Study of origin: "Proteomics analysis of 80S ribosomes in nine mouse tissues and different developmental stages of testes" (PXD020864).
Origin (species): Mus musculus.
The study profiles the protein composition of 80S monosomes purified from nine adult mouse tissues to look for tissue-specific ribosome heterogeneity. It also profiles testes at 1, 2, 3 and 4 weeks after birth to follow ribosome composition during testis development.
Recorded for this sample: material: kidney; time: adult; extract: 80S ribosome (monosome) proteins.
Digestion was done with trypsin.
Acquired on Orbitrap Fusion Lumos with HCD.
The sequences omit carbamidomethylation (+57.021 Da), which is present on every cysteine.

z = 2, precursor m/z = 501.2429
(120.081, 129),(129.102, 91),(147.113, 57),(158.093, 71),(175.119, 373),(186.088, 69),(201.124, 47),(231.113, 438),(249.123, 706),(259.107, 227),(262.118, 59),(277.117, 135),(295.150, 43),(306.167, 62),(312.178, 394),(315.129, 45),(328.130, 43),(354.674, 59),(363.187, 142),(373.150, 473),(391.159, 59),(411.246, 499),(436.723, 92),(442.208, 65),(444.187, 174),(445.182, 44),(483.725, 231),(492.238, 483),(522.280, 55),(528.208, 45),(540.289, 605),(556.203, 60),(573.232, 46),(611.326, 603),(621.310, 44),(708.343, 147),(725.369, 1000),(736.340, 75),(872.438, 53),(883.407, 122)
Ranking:
#1 EFNAEVHR (0.99)
Molecular formula: C43H64N14O14
Cleavages seen: 7 of 7
Protein match: Large ribosomal subunit protein uL18 (Rpl5, P47962)
Location: 189-196
Peak assignments:
(120.081, 129) [imm(F)],(129.102, 91) [n/a],(147.113, 57) [n/a],(158.093, 71) [y1-NH3],(175.119, 373) [y1],(186.088, 69) [int(NA)],(201.124, 47) [n/a],(231.113, 438) [n/a],(249.123, 706) [a2],(259.107, 227) [b2-H2O],(262.118, 59) [int(FN)],(277.117, 135) [b2],(295.150, 43) [y2-NH3],(306.167, 62) [y5 2+],(312.178, 394) [y2],(315.129, 45) [int(NAE)],(328.130, 43) [n/a],(354.674, 59) [y6-NH3 2+],(363.187, 142) [y6 2+],(373.150, 473) [b3-H2O],(391.159, 59) [b3],(411.246, 499) [y3],(436.723, 92) [y7 2+],(442.208, 65) [n/a],(444.187, 174) [b4-H2O],(445.182, 44) [n/a],(483.725, 231) [n/a],(492.238, 483) [parent-H2O 2+],(522.280, 55) [y4-H2O],(528.208, 45) [n/a],(540.289, 605) [y4],(556.203, 60) [n/a],(573.232, 46) [b5-H2O],(611.326, 603) [y5],(621.310, 44) [n/a],(708.343, 147) [y6-NH3],(725.369, 1000) [y6],(736.340, 75) [n/a],(872.438, 53) [y7],(883.407, 122) [n/a]